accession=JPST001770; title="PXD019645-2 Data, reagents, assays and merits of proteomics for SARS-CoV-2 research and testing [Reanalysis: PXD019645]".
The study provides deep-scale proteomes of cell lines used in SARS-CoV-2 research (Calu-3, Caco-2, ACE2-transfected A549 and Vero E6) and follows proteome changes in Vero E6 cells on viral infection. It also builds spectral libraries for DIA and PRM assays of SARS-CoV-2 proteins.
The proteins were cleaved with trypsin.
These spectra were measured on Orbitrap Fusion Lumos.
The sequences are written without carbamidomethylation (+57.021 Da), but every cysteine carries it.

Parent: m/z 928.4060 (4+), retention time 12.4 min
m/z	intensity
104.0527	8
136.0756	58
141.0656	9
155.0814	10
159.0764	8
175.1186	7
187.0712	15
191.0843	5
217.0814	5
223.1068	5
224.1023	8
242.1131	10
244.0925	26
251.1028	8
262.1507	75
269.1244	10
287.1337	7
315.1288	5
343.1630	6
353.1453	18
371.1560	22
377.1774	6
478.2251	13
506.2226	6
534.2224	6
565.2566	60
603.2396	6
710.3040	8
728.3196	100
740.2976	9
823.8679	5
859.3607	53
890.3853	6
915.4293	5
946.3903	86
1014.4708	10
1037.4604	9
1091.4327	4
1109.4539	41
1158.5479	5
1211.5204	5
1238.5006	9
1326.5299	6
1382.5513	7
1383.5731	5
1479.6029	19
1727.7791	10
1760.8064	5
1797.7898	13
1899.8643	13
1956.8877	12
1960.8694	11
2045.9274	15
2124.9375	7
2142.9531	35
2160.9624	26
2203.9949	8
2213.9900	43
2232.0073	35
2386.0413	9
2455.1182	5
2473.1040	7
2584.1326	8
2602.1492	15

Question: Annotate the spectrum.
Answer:
104.0527  imm M
136.0756  imm Y
155.0814  internal-PG
159.0764  a2
175.1186  y1
187.0712  b2
217.0814  internal-SE
223.1068  internal-SY-CO
224.1023  internal-PGS-H2O
242.1131  internal-PGS
244.0925  b3
251.1028  internal-SY
262.1507  y2
287.1337  a4
315.1288  b4
371.1560  internal-PGSE
377.1774  y3
478.2251  y4
534.2224  internal-PGSEY
565.2566  y5
710.3040  y6-H2O
728.3196  y6
859.3607  y7
890.3853  b17-H2O(2+)
946.3903  y8
1037.4604  b19(2+)
1109.4539  y9
1211.5204  b12
1238.5006  y10
1326.5299  b13
1382.5513  y12
1479.6029  y13
1797.7898  b17
2142.9531  b20-H2O
2160.9624  b20
2203.9949  a21
2213.9900  b21-H2O
2232.0073  b21
2473.1040  b24
2584.1326  b25-H2O
2602.1492  b25

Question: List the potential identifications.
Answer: ADGATSDDLDLHDDRLSYLSAPGSEYSMYSTDSR - firm, 99%

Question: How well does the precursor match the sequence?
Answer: Theoretical m/z = 928.4063, thus error = -0.4 ppm.